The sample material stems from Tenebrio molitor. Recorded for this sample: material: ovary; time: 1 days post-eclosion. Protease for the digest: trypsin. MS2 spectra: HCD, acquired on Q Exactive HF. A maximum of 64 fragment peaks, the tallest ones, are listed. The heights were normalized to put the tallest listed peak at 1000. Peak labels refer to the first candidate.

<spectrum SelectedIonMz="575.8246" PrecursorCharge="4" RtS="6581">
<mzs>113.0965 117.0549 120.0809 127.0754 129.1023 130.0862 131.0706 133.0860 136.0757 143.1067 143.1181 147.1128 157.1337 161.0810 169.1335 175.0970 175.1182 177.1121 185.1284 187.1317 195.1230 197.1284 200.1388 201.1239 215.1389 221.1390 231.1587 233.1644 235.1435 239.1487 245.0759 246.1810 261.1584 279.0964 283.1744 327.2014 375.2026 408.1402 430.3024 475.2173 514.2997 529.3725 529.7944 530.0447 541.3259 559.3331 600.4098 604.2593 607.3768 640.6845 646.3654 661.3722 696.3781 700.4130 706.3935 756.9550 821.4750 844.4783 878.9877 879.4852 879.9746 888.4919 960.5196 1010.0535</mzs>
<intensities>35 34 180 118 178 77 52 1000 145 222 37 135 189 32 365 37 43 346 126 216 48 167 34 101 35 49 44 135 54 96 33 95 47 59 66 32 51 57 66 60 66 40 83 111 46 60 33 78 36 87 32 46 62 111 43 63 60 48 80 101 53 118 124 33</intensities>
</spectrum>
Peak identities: 147.1128 [y1], 246.1810 [y2], 430.3024 [y4], 529.3725 [y5], 600.4098 [y6], 844.4783 [y8], 607.3768 [y11²⁺], 700.4130 [y13²⁺], 756.9550 [y14²⁺], 821.4750 [y15²⁺], 878.9877 [y16²⁺], 960.5196 [y17²⁺], 640.6845 [y17³⁺], 1010.0535 [y18²⁺], 529.7944 [y19⁴⁺], 185.1284 [b2], 129.1023 [y1-H2O], 130.0862 [y1-NH3], 157.1337 [a2], 408.1402 [int(YDE)], 475.2173 [int(PVYD)], 604.2593 [int(PVYDE)], 136.0757 [imm. Y], 530.0447 [y19⁴⁺ isotope], 879.4852 [y16²⁺ isotope]
Best hit: LAPVYDELGEKLKDEAVAIVK
Chance of being right: 99%
Alternatives: none
Mass error: +0.8 ppm
Matched intensity: 34%
Backbone bonds with an ion: 14 of 20
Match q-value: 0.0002
Source protein: Xaa-Pro dipeptidase (GEV33_007111, A0A8J6HBC0)
Location: 401-421
Species: Tenebrio molitor